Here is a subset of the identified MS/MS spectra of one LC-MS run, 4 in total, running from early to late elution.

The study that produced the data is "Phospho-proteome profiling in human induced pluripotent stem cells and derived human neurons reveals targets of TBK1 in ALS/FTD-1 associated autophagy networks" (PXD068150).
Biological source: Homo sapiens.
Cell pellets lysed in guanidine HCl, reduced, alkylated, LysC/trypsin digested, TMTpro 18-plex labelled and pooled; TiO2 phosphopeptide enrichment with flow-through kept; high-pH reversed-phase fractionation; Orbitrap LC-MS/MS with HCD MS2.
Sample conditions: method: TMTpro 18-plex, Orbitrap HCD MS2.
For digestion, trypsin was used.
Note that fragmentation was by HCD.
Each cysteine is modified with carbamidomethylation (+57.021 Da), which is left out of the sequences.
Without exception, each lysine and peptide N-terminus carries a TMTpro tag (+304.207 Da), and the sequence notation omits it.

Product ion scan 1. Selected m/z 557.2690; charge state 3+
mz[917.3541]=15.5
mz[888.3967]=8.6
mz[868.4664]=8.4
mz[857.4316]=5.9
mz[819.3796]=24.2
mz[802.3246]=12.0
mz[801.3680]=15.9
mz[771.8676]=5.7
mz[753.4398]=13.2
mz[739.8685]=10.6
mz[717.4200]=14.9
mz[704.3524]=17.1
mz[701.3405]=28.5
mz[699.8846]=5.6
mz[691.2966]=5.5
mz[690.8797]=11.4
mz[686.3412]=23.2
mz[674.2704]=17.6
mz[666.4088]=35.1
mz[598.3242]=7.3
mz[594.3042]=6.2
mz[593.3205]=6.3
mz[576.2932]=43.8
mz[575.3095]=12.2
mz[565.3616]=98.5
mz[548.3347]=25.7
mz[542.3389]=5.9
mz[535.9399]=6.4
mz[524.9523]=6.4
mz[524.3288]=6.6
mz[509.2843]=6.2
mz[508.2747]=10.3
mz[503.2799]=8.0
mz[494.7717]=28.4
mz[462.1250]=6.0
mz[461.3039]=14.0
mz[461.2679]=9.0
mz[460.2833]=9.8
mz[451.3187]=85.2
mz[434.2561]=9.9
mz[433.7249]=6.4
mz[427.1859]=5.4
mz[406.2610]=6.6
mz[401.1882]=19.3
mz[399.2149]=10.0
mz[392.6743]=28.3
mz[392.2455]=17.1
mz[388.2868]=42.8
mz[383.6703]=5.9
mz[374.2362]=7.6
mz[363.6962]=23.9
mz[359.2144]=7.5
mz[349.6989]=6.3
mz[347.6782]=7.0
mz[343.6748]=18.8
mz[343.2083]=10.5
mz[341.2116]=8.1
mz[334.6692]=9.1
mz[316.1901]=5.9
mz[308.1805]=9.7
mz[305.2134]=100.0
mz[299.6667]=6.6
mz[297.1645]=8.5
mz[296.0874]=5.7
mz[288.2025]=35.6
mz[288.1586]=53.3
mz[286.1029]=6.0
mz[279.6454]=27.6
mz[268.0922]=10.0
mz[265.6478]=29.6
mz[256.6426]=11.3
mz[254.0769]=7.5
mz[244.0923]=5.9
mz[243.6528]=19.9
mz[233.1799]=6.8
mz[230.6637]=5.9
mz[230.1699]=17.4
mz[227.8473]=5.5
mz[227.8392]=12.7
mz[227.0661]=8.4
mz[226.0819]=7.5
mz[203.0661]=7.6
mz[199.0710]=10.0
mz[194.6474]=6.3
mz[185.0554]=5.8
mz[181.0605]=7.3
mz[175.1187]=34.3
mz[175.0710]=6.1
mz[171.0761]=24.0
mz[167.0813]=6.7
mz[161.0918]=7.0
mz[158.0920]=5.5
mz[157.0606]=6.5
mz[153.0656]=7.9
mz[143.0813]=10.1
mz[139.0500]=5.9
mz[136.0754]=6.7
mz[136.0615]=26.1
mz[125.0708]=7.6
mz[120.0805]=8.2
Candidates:
* SS[Phospho]DQDSTNK	probable
Elemental formula: C52[13C]14H111N14[15N]4O29P
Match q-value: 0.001
Protein's organism: Homo sapiens
Order taken from the database: S2-D3
Explained peaks: {"451.32": "y1", "565.36": "y2", "666.41": "y3", "753.44": "y4", "868.47": "y5", "392.25": "b1", "674.27": "b3", "802.32": "b4", "917.35": "b5", "548.33": "y2-NH3", "461.27": "b2-H3PO4", "576.29": "b3-H3PO4", "704.35": "b4-H3PO4", "819.38": "b5-H3PO4", "305.21": "intact tag"}

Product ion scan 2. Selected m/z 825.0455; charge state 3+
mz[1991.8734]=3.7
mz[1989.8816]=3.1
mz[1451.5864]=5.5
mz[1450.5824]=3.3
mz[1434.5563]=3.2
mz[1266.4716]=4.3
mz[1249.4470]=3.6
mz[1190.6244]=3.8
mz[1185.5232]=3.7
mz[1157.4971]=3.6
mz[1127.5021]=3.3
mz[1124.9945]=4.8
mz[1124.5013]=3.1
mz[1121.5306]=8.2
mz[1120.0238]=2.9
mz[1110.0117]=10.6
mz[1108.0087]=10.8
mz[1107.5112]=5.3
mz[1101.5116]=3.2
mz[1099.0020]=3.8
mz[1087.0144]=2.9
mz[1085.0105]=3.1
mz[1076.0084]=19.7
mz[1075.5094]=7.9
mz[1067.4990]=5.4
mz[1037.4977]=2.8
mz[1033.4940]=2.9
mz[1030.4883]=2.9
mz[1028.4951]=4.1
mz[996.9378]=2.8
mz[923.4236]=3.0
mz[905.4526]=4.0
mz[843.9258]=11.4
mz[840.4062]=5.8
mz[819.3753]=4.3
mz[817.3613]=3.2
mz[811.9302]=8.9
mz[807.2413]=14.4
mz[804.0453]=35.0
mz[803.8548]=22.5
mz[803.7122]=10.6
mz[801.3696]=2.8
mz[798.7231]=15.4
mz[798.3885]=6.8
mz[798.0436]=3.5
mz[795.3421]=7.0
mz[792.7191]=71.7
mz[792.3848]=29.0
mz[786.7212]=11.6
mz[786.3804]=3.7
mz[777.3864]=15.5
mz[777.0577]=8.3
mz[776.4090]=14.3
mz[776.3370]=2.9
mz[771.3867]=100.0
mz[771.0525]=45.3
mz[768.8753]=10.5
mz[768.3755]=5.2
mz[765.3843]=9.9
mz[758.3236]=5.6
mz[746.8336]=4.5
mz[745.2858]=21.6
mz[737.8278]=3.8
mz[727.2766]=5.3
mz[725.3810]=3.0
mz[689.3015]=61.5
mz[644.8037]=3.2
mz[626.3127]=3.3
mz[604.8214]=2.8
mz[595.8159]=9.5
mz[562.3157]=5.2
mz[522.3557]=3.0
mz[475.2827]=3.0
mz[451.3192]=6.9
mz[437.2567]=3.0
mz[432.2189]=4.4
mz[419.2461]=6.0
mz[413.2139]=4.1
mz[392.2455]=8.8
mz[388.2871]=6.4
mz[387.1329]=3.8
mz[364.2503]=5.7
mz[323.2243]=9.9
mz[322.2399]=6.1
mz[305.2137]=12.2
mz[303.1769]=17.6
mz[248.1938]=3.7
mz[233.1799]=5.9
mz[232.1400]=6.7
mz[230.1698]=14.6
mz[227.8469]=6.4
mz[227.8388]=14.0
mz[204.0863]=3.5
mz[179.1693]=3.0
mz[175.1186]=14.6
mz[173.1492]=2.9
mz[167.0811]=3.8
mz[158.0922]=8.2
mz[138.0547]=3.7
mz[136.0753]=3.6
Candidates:
* SM[Oxidation]SVDETDKS[Phospho]PCEAGR	secure
Elemental formula: C84[13C]14H164N23[15N]4O40PS2
Protein's organism: Homo sapiens
Order taken from the database: M2-S3, E6-D8, K9-S10, P11-C12
Explained peaks: {"175.12": "y1", "232.14": "y2", "303.18": "y3", "432.22": "y4", "689.30": "y6", "644.80": "y8²⁺", "817.36": "y11²⁺", "392.25": "b1", "626.31": "b3", "725.38": "b4", "840.41": "b5", "1185.52": "b8", "158.09": "y1-NH3", "758.32": "y7-H3PO4", "1190.62": "y8-H3PO4", "595.82": "y8-H3PO4²⁺", "768.38": "y11-H3PO4²⁺", "475.28": "b2-CH4SO", "562.32": "b3-CH4SO", "776.41": "b5-CH4SO", "905.45": "b6-CH4SO", "1121.53": "b8-CH4SO", "843.93": "b10-H3PO4²⁺", "364.25": "a1", "792.38": "parent-H3PO4³⁺", "803.71": "parent-CH4SO³⁺", "819.38": "parent-NH3³⁺", "387.13": "internal PCE", "305.21": "intact tag", "792.72": "parent-H3PO4³⁺ 13C"}

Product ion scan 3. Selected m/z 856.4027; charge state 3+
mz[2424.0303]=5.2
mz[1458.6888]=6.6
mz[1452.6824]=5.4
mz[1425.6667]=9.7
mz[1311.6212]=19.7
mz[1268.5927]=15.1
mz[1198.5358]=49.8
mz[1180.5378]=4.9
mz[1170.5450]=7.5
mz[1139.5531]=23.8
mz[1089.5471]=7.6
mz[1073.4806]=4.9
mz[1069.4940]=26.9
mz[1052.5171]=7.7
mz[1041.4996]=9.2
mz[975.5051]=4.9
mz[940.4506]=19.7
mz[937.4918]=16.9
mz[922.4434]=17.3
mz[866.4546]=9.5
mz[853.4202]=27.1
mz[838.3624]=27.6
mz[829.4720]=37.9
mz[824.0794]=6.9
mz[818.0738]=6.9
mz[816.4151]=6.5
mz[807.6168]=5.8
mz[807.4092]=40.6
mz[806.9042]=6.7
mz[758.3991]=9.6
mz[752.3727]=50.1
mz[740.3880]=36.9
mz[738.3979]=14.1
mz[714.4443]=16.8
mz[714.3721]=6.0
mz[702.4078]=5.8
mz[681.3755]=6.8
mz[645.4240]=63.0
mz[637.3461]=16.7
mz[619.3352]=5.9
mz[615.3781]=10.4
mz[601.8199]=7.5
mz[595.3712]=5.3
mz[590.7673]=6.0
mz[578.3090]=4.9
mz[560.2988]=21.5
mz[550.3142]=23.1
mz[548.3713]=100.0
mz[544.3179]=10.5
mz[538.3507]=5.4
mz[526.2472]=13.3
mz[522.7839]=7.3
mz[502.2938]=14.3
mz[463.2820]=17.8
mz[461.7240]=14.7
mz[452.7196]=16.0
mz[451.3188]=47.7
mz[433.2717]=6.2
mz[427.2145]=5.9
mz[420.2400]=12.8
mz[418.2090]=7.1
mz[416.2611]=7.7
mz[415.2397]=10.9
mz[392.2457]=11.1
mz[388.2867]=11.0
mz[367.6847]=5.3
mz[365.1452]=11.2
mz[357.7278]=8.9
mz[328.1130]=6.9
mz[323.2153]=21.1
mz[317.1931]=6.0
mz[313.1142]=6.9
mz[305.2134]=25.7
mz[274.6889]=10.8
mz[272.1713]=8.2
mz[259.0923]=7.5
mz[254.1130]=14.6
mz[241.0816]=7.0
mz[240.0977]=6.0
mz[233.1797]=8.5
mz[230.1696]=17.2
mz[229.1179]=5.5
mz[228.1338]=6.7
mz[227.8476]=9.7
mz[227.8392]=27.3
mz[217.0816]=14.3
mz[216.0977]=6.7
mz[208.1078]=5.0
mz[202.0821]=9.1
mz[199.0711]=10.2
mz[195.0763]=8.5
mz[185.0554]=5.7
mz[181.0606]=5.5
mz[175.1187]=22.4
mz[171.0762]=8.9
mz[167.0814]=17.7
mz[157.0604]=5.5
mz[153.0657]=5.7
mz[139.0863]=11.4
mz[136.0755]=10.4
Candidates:
* SASSDTSEELNSQDS[Phospho]PPK	secure
Elemental formula: C90[13C]14H170N23[15N]4O45P
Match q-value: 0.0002
Protein's organism: Homo sapiens
Order taken from the database: S12-S15
Explained peaks: {"451.32": "y1", "548.37": "y2", "274.69": "y2²⁺", "645.42": "y3", "323.22": "y3²⁺", "392.25": "b1", "463.28": "b2", "550.31": "b3", "637.35": "b4", "752.37": "b5", "853.42": "b6", "940.45": "b7", "1069.49": "b8", "1198.54": "b9", "1311.62": "b10", "1425.67": "b11", "714.44": "y4-H3PO4", "357.73": "y4-H3PO4²⁺", "829.47": "y5-H3PO4", "415.24": "y5-H3PO4²⁺", "522.78": "y7-H3PO4²⁺", "619.34": "b4-H2O", "922.44": "b7-H2O", "1041.50": "a8", "1170.55": "a9", "199.07": "internal DT-H2O", "202.08": "internal NS", "216.10": "internal SQ", "217.08": "internal DT", "228.13": "internal LN", "241.08": "internal EE-H2O", "259.09": "internal EE", "305.21": "intact tag"}

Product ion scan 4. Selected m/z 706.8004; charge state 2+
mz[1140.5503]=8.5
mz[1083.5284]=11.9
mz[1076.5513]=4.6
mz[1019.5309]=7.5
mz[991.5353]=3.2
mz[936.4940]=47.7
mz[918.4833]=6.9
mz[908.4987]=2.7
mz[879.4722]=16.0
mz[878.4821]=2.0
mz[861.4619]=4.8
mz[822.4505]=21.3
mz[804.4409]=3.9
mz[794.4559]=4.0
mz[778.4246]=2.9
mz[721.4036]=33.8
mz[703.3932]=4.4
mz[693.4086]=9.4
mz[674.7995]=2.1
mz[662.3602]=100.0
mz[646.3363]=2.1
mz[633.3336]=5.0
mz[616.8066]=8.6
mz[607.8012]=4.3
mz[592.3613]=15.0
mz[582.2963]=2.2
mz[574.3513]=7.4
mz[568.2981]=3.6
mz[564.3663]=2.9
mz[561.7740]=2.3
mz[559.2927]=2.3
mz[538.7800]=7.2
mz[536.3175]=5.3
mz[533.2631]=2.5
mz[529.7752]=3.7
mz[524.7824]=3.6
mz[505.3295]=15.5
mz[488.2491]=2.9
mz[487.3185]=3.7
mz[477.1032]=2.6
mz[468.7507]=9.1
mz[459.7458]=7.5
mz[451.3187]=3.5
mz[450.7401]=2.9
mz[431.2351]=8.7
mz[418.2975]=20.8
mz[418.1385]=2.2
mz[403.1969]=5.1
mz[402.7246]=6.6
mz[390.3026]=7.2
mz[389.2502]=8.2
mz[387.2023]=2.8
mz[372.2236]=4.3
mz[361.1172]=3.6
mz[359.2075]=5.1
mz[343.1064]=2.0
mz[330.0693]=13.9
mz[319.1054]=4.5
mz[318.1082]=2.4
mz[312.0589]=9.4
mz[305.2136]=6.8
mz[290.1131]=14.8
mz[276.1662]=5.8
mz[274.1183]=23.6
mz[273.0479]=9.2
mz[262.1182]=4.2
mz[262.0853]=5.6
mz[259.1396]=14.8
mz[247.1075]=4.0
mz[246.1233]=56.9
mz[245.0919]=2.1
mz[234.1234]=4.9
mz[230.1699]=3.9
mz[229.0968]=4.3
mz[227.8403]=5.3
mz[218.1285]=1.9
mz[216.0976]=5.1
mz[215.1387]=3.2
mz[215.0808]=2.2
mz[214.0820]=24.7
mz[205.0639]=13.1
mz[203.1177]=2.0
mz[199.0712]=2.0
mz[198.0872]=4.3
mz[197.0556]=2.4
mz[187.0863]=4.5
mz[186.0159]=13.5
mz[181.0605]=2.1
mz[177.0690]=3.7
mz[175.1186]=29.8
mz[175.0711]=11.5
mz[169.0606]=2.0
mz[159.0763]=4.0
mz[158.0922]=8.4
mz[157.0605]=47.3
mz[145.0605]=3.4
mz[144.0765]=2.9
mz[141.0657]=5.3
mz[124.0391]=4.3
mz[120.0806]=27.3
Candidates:
* LSSETGGM[Oxidation]GSS[Phospho]	probable
* LSSETGGM[Oxidation]GS[Phospho]S	outside chance
Same sequence; the site is what is uncertain.
Elemental formula: C46[13C]7H91N12[15N]2O26PS
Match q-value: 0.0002
Protein's organism: Homo sapiens
Order taken from the database: none
Explained peaks (first sequence): {"186.02": "y1", "273.05": "y2", "330.07": "y3", "477.10": "y4", "418.30": "b1", "505.33": "b2", "592.36": "b3", "721.40": "b4", "822.45": "b5", "879.47": "b6", "936.49": "b7", "1083.53": "b8", "1140.55": "b9", "175.07": "y2-H3PO4", "312.06": "y3-H2O", "487.32": "b2-H2O", "574.35": "b3-H2O", "703.39": "b4-H2O", "804.44": "b5-H2O", "861.46": "b6-H2O", "918.48": "b7-H2O", "1019.53": "b8-CH4SO", "1076.55": "b9-CH4SO", "390.30": "a1", "564.37": "a3", "693.41": "a4", "794.46": "a5", "908.50": "a7", "674.80": "parent-CH4SO²⁺", "198.09": "internal TGG-H2O", "216.10": "internal TGG", "262.09": "internal GGM[Oxidation]", "319.11": "internal GGM[Oxidation]G", "305.21": "intact tag"}